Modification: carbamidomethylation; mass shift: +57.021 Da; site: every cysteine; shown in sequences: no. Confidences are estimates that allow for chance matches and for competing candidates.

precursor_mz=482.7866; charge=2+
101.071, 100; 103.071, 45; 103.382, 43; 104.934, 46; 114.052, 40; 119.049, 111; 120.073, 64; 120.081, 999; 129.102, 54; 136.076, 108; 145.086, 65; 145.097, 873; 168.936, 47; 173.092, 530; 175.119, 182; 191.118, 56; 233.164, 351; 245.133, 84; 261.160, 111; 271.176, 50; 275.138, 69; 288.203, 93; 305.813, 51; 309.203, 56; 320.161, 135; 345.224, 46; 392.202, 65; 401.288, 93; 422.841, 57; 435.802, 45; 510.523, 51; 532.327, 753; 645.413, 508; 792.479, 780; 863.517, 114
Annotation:
  120.081 F immonium
  145.097 a(2)
  173.092 b(2)
  175.119 y(1)
  233.164 int(FI-28)
  245.133 int(IM)
  261.160 int(FI)
  271.176 y(2)-17
  288.203 y(2)
  320.161 b(3)
  392.202 int(FIM)
  401.288 y(3)
  532.327 y(4)
  645.413 y(5)
  792.479 y(6)
  863.517 y(7)
Peptide call: TAFIMLLR - 99%
Molecular formula: C45H77N11O10S; Precursor mass error: +1.1 ppm; Bond coverage: 7 of 7; From protein: Condensin-2 complex subunit G2 (Ncapg2, Q6DFV1); Residues: 165-172; Species: Mus musculus; Order not fixed by the main ion series: none

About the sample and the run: The biological source of the sample is Mus musculus. The study develops cyclic peptide modulators of the citrullinating enzyme PADI4. A biotinylated inert PADI4 binder (bio-PADI4_7) or its scrambled control was used to pull down PADI4 and its interacting proteins from mouse embryonic stem cells stably expressing human PADI4. The cells were grown in serum medium or in KSR/2i medium, which activates PADI4, in triplicate. Recorded for this sample: strain: E14 mouse embryonic stem cells; material: cell lysate; genotype: stable expression of human PADI4; extract: cyclic peptide pull-down. The peptides come from proteins digested with trypsin. Run on Q Exactive, fragmented with HCD.